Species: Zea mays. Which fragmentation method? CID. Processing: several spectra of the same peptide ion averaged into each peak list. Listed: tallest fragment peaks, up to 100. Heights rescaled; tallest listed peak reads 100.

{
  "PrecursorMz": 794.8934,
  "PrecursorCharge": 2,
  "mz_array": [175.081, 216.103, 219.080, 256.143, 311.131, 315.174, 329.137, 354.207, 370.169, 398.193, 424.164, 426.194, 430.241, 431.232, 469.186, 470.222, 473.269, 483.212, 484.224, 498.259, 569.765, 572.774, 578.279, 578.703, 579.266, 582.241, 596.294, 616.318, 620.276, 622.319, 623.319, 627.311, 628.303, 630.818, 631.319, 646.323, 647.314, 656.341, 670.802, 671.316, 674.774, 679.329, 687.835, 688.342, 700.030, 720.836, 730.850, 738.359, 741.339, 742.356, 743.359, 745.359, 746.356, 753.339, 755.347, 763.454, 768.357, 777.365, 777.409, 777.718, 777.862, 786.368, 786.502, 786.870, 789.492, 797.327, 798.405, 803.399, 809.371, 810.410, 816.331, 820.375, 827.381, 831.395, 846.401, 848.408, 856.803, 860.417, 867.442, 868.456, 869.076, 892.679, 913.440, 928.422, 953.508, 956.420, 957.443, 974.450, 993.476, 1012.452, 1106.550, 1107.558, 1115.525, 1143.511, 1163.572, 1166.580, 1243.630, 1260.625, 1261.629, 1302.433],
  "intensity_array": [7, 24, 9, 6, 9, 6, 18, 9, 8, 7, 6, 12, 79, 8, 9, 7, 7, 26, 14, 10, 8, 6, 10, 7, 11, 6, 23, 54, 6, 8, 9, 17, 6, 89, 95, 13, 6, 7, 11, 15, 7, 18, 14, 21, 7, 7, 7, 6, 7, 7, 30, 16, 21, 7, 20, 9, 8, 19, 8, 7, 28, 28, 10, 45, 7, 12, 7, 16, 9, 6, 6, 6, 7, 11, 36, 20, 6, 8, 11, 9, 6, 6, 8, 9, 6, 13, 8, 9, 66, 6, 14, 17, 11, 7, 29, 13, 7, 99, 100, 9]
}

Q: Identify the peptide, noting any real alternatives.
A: [+42.0106]-ATNPGLFTEWPWK, confident

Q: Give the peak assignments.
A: 1261.629 (y10 isotope) | 1260.625 (y10) | 631.319 (y10^2+ isotope) | 630.818 (y10^2+) | 430.241 (y3) | 993.476 (y7) | 616.318 (y4) | 786.870 (precursor-NH3^2+ isotope) | 846.401 (y6) | 743.359 (b7) | 1163.572 (y9) | 786.368 (precursor-NH3^2+) | 483.212 (b5) | 596.294 (b6) | 688.342 (y11^2+ isotope) | 329.137 (b3) | 679.329 (y11-NH3^2+) | 1107.558 (y8 isotope) | 745.359 (y5) | 1106.550 (y8) | 687.835 (y11^2+) | 956.420 (b9-NH3) | 426.194 (b4) | 579.266 (b6-NH3) | 578.279 (b6-H2O) | 311.131 (b3-H2O) | 370.169 (int TNPG) | 827.381 (b8-NH3) | 398.193 (a4) | 738.359 (y12^2+) | 315.174 (y2-H2O)